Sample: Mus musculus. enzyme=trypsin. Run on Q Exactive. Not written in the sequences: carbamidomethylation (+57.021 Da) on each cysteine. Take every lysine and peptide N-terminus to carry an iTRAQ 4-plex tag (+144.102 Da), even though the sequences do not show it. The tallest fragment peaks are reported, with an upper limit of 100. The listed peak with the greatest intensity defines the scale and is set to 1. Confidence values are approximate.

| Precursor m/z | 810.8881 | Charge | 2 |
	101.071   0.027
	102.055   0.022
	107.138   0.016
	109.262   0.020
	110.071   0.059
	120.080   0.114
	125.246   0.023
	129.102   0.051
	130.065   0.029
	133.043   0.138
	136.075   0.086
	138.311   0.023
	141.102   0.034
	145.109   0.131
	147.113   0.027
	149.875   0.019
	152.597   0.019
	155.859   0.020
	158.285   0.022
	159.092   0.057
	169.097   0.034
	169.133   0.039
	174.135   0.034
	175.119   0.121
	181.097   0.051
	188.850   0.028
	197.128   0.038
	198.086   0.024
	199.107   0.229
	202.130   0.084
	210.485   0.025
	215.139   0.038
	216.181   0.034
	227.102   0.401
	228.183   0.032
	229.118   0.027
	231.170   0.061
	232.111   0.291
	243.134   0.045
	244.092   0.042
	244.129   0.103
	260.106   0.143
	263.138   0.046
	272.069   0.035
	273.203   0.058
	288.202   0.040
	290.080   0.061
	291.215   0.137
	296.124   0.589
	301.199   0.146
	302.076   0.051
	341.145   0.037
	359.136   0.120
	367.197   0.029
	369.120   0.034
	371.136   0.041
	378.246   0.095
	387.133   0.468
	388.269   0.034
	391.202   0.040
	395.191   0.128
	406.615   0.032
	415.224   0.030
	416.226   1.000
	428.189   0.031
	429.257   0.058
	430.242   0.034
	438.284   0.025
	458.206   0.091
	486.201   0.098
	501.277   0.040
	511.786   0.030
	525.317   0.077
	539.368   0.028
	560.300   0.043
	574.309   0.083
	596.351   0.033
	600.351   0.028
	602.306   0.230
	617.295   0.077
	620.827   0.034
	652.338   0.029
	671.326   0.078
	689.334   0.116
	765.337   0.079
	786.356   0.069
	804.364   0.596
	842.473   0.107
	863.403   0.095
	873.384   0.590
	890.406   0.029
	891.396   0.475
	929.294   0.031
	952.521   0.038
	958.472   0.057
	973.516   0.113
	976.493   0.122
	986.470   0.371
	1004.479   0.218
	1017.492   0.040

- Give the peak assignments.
  102.055 (imm. E), 133.043 (imm. C(cam)), 145.109 (cleaved tag), 159.092 (imm. W), 174.135 (a1), 199.107 (int. PE-CO), 202.130 (b1), 227.102 (int. PE), 231.170 (y2), 232.111 (int. CV-CO), 260.106 (int. CV), 272.069 (int. EC-H2O), 273.203 (a2), 290.080 (int. EC), 301.199 (b2), 369.120 (int. PEC-H2O), 387.133 (int. PEC), 391.202 (y3), 416.226 (b3), 486.201 (int. PECV), 574.309 (a4), 602.306 (b4), 617.295 (y5), 671.326 (b5-H2O), 689.334 (b5), 786.356 (b6-H2O), 804.364 (b6), 863.403 (a7), 873.384 (b7-H2O), 891.396 (b7), 986.470 (b8-H2O), 1004.479 (b8)

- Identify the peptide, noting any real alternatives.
  GVDWSDSLPECVI (prob. 0.99)

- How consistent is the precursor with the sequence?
  Using the theoretical m/z of 810.8884, one obtains an error of -0.4 ppm.

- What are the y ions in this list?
  y2, y3 and y5.